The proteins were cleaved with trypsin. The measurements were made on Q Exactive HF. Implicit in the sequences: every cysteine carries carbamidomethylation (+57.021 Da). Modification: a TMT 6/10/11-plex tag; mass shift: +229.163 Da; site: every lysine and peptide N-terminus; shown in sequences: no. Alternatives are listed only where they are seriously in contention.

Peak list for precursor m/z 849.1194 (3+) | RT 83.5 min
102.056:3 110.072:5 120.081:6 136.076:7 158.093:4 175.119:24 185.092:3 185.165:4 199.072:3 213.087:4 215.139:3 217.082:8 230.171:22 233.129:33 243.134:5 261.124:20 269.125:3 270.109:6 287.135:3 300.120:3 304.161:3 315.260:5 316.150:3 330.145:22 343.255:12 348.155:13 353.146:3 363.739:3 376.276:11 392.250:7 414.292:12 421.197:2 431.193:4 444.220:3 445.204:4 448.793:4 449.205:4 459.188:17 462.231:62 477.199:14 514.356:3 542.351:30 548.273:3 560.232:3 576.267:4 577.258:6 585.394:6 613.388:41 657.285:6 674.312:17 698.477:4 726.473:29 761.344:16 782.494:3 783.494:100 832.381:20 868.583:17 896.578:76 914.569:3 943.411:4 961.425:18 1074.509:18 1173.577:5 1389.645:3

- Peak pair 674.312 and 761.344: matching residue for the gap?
  The gap is 87.032, which matches serine (S), residue mass 87.032.

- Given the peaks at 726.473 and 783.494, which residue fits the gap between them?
  The residue matching the gap of 57.021 is glycine (G), residue mass 57.021.

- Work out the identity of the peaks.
  - y1 +R, 175.119
- y2 +E, 304.161
- y4 +GT, 462.231
- y5 +D, 577.258
- y6 +P, 674.312
- y7 +S, 761.344
- y8 +A, 832.381
- y9 +E, 961.425
- y10 +I, 1074.509
- y11 +V, 1173.577
- y13 +SE, 1389.645
- b1 +L, 343.255
- b2 +A, 414.292
- b3 +Q, 542.351
- b4 +A, 613.388
- b5 +L, 726.473
- b6 +G, 783.494
- b7 +L, 896.578
- y1-NH3, 158.093
- y2-NH3, 287.135
- y4-H2O, 444.220
- y4-NH3, 445.204
- y5-NH3, 560.232
- y6-NH3, 657.285
- y9-H2O, 943.411
- a1, 315.260
- a3, 514.356
- a4, 585.394
- a5, 698.477
- a7, 868.583
- int SP, 185.092
- int SE-H2O, 199.072
- int PD, 213.087
- int IE-CO, 215.139
- int SE, 217.082
- int PY-CO, 233.129
- int IE, 243.134
- int PY, 261.124
- int PDG, 270.109
- int SPD, 300.120
- int SEV, 316.150
- int PYS-H2O, 330.145
- int PYS, 348.155
- int PYSE, 477.199
- int PYSEV, 576.267
- E immonium, 102.056
- Y immonium, 136.076
- cleaved tag, 230.171

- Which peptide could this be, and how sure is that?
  {"LAQALGLPYSEVIEASPDGTER": "99%"}

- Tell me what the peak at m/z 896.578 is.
  m/z 896.578 is identified as b7, representing the first 7 residues (LAQALGL), charge 1+.

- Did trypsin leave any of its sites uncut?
  The peptide contains none.